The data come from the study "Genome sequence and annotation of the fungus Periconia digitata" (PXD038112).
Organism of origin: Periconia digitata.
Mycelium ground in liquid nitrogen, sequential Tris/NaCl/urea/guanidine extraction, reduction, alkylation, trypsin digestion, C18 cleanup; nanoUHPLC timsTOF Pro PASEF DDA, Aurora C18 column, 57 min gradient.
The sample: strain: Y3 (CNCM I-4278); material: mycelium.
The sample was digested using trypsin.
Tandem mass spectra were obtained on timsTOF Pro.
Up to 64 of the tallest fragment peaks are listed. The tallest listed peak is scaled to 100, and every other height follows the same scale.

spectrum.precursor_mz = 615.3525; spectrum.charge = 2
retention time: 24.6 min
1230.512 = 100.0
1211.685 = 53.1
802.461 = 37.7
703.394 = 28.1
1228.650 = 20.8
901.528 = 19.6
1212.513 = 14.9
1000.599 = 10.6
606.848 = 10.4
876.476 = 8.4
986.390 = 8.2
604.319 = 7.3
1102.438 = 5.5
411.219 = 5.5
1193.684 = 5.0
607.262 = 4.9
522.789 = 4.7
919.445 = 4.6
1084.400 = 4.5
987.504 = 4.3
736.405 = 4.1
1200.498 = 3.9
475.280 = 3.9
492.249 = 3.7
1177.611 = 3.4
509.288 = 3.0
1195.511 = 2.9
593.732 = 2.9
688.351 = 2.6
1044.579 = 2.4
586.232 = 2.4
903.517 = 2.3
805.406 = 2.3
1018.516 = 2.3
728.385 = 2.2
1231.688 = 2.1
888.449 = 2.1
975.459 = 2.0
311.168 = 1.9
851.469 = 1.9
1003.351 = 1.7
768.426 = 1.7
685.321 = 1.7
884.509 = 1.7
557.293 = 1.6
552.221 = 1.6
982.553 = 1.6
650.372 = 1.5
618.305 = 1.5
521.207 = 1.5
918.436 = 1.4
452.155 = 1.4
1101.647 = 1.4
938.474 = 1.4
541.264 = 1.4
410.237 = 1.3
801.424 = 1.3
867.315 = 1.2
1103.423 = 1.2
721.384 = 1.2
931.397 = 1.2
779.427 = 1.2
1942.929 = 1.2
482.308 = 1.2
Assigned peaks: b(3)-H2O+ 311.17; b(4)-H2O+ 410.24; b(4)-NH3+ 411.22; y(4)+ 475.28; y(5)+ 604.32; parent-NH3++ 606.85; y(6)+ 703.39; y(7)+ 802.46; b(8)-H2O+ 851.47; y(8)-NH3+ 884.51; y(8)+ 901.53; b(9)+ 982.55; y(9)+ 1000.60; y(10)+ 1101.65
Rank 1: QTVVVVENLTK (confident, 99%)
Modifications: none | Elemental formula: C54H96N14O18 | Precursor mass error: -10.0 ppm | Cleavages seen: 8 of 10 | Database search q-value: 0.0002 | From protein: ABC transporter domain-containing protein (PDIGIT_LOCUS12746, A0A9W4UP63) | Order not fixed by the main ion series: N8-L9, T10-K11